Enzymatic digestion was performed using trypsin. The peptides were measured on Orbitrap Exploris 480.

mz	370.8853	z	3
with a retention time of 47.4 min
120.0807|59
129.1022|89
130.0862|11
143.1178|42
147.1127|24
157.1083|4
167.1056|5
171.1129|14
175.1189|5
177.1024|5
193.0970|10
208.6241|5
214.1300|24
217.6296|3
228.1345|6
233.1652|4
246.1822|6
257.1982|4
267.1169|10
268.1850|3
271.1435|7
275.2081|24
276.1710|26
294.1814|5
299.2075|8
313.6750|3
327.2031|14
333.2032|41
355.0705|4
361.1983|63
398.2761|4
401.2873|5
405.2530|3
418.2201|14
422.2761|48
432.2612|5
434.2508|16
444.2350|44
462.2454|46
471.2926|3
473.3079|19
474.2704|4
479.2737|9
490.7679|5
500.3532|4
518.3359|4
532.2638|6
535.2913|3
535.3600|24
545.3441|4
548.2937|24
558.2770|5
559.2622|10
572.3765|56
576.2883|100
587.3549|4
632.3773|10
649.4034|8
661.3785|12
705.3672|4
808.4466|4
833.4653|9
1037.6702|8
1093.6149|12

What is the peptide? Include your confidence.
RGFTNIFKK
Reliability: very strong

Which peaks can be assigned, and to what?
147.1127 is y1 | 275.2081 is y2 | 422.2761 is y3 | 535.3600 is y4 | 268.1850 is y4++ | 649.4034 is y5 | 214.1300 is b2 | 361.1983 is b3 | 462.2454 is b4 | 576.2883 is b5 | 129.1022 is y1-H2O | 130.0862 is y1-NH3 | 257.1982 is y2-H2O | 405.2530 is y3-NH3 | 518.3359 is y4-NH3 | 632.3773 is y5-NH3 | 444.2350 is b4-H2O | 558.2770 is b5-H2O | 559.2622 is b5-NH3 | 333.2032 is a3 | 434.2508 is a4 | 548.2937 is a5 | 228.1345 is internal NI | 276.1710 is internal FK | 120.0807 is Imm-F